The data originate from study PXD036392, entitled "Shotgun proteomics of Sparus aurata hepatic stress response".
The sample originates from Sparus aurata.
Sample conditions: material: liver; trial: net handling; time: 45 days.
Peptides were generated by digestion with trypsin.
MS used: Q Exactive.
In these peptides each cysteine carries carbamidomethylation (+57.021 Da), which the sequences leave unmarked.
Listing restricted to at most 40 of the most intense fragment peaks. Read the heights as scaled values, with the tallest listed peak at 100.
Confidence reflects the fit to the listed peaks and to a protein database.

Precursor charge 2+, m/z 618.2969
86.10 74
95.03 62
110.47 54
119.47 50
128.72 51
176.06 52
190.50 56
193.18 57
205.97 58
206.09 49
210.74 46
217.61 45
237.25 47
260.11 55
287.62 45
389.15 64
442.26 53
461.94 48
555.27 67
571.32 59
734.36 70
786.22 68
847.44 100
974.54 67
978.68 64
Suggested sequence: VCELNMNTVR (highly likely, 90%)
Modifications: only the fixed ones
Formula: C49H86N16O17S2
Calculated monoisotopic mass: 1234.5798 Da
Intensity explained: 25%
Backbone bonds with an ion: 3 of 9
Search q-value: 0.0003
From protein: SUEL-type lectin domain-containing protein (LOC115584335, A0A671TZP2)
Position in protein: 95-104
Organism: Sparus aurata
Observed mass: 1234.579 Da
Order taken from the database: V1-C2, N5-R10
Fragment annotation: 86.10: imm(L/I), 260.11: b2, 389.15: b3, 734.36: y6, 847.44: y7